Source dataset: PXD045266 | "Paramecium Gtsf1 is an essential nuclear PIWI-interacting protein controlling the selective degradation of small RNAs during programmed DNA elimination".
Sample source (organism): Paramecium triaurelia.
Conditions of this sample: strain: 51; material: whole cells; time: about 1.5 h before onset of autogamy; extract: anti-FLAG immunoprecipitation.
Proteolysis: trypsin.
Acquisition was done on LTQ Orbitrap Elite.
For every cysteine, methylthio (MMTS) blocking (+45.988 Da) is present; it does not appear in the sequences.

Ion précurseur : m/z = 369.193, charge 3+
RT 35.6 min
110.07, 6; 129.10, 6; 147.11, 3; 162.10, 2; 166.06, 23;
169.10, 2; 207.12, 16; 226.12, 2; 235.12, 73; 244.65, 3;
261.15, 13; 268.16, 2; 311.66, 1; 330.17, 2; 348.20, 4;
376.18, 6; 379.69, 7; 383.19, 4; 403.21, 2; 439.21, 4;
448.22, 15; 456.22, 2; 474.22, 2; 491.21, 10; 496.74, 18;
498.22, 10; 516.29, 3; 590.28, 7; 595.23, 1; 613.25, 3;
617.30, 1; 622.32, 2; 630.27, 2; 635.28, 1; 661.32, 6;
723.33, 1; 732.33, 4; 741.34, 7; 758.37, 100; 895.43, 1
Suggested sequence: IPHPAVDDNK
Posterior probability: 0.99
Other contenders: none
Explained intensity: 86%
Protein: Uncharacterized protein (POCTA_138.1.T0090058, A0A8S1SCR8)
Protein positions: 5588-5597
Neutral mass: 1104.557 Da
Residues whose order the peaks leave open: none
Assignments:
758.37,y7
235.12,internal PH
496.74,y9(2+)
207.12,internal PH-CO
448.22,y8(2+)
261.15,y2
498.22,internal PAVDD
491.21,y4
590.28,y5
379.69,y7(2+)
741.34,y7-NH3
110.07,Imm-H
129.10,y1-H2O
376.18,y3
661.32,y6
348.20,b3
383.19,internal PAVD
439.21,y8-H2O(2+)
147.11,y1
516.29,b5
169.10,internal PA
403.21,internal PHPA
268.16,internal PAV
617.30,internal PHPAVD
895.43,y8